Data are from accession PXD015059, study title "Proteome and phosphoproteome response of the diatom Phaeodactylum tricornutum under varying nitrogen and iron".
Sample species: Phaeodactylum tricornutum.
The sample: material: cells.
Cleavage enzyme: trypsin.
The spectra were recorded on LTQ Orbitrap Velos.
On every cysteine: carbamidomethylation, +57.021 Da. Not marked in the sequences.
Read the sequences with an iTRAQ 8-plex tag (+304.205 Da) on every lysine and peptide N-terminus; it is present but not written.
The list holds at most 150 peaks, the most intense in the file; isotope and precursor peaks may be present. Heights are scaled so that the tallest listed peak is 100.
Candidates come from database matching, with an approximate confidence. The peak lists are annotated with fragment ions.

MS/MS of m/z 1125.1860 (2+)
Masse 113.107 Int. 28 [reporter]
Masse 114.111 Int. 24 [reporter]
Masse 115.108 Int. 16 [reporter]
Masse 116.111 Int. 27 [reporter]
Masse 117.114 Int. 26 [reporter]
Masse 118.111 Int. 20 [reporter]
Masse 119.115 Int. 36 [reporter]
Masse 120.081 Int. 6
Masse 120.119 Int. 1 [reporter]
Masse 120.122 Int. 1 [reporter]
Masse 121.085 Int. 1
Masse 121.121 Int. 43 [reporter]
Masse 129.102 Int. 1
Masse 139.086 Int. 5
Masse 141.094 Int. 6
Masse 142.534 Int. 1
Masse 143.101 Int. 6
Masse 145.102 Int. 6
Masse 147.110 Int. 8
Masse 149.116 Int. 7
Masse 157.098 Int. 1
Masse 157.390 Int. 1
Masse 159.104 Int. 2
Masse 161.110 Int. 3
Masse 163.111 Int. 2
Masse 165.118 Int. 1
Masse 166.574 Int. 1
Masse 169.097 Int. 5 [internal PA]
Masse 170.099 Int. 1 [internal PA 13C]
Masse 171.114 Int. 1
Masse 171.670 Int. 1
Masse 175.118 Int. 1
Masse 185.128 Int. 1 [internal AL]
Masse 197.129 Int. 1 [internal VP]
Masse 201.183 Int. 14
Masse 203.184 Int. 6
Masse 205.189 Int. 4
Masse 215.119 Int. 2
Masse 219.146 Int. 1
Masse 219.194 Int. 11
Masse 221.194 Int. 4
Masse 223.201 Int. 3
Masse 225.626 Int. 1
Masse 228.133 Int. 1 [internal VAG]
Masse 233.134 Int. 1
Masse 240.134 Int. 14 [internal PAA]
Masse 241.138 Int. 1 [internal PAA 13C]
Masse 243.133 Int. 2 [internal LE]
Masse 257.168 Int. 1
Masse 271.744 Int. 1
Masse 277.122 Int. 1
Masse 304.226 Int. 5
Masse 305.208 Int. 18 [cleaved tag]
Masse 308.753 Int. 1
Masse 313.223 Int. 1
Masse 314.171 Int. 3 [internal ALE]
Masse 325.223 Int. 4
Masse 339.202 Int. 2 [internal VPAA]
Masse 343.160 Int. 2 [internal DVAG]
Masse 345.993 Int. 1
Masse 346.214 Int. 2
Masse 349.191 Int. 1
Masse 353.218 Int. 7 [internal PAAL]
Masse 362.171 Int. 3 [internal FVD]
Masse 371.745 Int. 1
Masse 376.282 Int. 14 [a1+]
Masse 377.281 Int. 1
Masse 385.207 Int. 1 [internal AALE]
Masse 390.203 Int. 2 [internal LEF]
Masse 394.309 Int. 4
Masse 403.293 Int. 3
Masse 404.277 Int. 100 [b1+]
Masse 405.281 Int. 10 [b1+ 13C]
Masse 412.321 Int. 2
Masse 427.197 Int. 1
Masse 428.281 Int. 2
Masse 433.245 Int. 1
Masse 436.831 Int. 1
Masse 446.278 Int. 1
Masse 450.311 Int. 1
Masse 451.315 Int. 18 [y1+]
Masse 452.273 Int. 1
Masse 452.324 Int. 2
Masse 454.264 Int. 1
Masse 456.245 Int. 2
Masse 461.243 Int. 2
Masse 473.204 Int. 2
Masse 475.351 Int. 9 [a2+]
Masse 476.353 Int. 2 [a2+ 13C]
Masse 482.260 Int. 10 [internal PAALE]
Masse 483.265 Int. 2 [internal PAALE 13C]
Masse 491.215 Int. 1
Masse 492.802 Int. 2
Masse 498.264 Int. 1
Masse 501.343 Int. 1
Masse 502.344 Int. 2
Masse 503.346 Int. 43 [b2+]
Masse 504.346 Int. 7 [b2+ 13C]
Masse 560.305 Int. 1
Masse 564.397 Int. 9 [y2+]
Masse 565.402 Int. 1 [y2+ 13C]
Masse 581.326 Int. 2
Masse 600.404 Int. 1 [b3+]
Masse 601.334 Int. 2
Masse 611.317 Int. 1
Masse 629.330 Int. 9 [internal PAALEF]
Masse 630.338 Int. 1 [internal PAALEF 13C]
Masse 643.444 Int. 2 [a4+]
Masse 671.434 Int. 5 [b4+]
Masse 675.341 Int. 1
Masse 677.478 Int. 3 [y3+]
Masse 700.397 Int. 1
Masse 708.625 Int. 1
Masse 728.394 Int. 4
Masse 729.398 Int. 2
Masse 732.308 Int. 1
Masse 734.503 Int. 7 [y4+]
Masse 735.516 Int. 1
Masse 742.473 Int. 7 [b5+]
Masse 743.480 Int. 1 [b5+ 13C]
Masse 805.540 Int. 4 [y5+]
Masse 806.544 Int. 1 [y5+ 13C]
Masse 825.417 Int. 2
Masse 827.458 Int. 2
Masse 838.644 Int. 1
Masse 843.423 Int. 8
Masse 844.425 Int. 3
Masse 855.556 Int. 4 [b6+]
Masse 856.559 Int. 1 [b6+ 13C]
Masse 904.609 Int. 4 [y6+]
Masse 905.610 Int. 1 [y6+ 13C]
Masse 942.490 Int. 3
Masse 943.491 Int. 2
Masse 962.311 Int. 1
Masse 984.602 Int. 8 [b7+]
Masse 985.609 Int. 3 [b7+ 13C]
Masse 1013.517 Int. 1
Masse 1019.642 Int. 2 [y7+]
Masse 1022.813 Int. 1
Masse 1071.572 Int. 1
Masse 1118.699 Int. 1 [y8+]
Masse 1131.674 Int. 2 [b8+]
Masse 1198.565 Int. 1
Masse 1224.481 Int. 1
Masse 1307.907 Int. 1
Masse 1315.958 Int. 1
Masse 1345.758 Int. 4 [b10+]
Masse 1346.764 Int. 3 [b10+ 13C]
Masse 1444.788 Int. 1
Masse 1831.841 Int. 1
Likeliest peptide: VVPAALEFVDVAGLIK, probability 99%
Modified residues: only the fixed ones; Formula: C92[13C]14H177N23[15N]2O27; Precursor error: -3.6 ppm; Bond coverage: 15 of 15; Protein match: Obg-like ATPase homolog (PTTT1_LOCUS25621, A0A8J9T6V9); Location: 23-38; Species: Phaeodactylum tricornutum